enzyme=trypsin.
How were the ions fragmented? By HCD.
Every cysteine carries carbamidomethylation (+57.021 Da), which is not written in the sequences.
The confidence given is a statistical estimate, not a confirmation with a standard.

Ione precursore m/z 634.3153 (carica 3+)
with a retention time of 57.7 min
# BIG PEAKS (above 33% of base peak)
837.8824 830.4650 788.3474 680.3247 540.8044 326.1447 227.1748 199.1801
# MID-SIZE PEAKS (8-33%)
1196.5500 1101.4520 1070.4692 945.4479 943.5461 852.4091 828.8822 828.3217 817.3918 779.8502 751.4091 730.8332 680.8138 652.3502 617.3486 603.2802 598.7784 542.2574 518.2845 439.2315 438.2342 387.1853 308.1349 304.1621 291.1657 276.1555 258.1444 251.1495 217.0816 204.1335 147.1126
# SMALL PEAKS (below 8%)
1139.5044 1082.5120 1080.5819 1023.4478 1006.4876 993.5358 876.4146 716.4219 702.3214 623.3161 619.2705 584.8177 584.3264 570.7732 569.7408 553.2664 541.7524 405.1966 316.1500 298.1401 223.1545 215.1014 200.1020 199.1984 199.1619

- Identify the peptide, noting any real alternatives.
  IIVDTYGGHGAHGGGAFSGK (firm, 99%)

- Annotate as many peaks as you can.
  199.1801 → a2
227.1748 → b2
837.8824 → y18^2
788.3474 → y17^2
730.8332 → y16^2
291.1657 → y3
945.4479 → y11
598.7784 → y14^2
204.1335 → y2
147.1126 → y1
817.3918 → y9
1196.5500 → y14
828.8822 → y18-H2O^2
438.2342 → y4
217.0816 → int(DT)
1082.5120 → y12
298.1401 → int(VDT-H2O)
316.1500 → int(VDT)
623.3161 → y7
215.1014 → int(VD)
541.7524 → y12^2
Another precursor seems to contribute: TSHINVVLEEK (2+), giving y2 276.1555, b3 326.1447, y3 405.1966, b4 439.2315, y5 617.3486, b7 751.4091, y8 943.5461, b9 993.5358